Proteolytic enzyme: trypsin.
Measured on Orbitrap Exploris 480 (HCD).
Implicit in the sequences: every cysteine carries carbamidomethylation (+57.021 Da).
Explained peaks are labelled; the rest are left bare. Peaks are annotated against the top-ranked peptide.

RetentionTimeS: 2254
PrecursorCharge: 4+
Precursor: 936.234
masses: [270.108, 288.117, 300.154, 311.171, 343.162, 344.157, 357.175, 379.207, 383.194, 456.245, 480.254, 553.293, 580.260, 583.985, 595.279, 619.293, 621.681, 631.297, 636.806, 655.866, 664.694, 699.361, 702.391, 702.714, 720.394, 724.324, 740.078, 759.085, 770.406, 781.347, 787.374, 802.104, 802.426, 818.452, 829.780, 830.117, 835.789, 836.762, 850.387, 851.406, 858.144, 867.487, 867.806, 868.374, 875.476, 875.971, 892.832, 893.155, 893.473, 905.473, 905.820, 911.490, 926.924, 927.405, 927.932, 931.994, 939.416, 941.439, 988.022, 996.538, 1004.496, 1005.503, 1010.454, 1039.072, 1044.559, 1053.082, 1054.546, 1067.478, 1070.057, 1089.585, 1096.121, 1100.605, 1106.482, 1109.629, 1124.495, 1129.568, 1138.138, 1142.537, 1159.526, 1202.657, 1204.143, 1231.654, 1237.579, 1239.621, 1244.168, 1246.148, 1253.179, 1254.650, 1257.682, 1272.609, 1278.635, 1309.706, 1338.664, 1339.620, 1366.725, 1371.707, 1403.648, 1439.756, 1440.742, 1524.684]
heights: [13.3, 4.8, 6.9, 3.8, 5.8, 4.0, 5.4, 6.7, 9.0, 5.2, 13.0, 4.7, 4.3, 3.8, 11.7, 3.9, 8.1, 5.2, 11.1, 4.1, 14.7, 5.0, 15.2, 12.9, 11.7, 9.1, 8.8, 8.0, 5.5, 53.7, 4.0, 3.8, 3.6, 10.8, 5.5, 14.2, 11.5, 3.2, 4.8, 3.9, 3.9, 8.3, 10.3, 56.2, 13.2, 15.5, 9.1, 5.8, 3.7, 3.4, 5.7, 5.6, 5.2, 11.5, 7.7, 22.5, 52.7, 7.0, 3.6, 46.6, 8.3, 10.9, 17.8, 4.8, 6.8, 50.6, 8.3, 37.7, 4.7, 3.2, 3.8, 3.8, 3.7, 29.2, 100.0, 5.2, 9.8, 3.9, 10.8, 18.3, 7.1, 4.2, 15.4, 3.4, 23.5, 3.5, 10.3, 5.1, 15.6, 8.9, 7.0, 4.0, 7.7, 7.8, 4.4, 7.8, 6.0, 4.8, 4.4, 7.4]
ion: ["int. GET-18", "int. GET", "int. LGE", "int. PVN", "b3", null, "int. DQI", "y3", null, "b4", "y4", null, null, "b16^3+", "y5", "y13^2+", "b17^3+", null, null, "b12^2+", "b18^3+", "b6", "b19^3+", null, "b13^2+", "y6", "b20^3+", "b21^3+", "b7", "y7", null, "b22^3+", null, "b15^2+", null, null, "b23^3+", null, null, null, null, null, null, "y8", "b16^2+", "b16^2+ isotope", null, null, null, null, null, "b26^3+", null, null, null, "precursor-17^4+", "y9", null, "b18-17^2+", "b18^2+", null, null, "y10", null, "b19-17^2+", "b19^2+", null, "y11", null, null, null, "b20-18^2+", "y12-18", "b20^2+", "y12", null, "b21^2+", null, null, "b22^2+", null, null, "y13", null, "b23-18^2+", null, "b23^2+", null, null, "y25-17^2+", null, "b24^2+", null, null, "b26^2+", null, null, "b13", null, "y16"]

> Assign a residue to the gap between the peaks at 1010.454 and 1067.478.
Observed difference: 57.024. Matching residue: glycine (G). Residue mass: 57.021.

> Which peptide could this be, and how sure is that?
VDQIKDAGLKLEEPVNLELLGETLGGAASGEDTGFR
P(correct): 99%

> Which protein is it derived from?
Ribosomal protein L32p (MXAN_4774, Q1D337), residues 5 to 40.

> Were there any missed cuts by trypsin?
Missed sites: 2, after K5 and K10.

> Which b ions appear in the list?
b3, b4, b6, b7, b12, b13, b15, b16, b17, b18, b19, b20, b21, b22, b23, b24 and b26.